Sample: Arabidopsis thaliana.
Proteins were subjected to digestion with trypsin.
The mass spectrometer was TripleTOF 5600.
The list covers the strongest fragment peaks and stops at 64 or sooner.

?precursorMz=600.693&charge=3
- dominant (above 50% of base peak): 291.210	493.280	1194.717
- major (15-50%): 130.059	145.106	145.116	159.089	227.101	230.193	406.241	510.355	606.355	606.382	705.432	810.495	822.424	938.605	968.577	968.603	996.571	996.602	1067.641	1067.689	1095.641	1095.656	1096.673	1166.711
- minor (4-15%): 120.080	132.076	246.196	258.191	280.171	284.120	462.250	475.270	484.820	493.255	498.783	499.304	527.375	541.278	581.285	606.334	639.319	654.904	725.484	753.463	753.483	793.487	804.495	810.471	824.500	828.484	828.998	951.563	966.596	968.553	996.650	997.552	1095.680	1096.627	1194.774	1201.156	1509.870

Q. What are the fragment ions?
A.
| m/z | ion |
|---|---|
| 291.210 | y1 |
| 406.241 | y2 |
| 493.280 | y3 |
| 606.355 | y4 |
| 705.432 | y5 |
| 804.495 | y6 |
| 258.191 | b1 |
| 527.375 | b3 |
| 753.483 | b5 |
| 810.495 | b6 |
| 996.571 | b7 |
| 498.783 | b7 2+ |
| 1095.641 | b8 |
| 1194.717 | b9 |
| 1509.870 | b12 |
| 475.270 | y3-H2O |
| 510.355 | b3-NH3 |
| 968.577 | a7 |
| 1067.641 | a8 |
| 1166.711 | a9 |
| 227.101 | int PE |

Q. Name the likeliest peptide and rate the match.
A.
1. [iTRAQ4plex]-ILRPEGWVVLSDK[iTRAQ4plex], 0.99

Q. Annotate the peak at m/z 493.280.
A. For m/z 493.280, the assignment is y3: the last 3 residues (SDK), charge 1+.

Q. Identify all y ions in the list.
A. y1, y2, y3, y4, y5 and y6.

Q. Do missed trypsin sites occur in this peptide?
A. No, none.

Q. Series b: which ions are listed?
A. b1, b3, b5, b6, b7, b8, b9 and b12.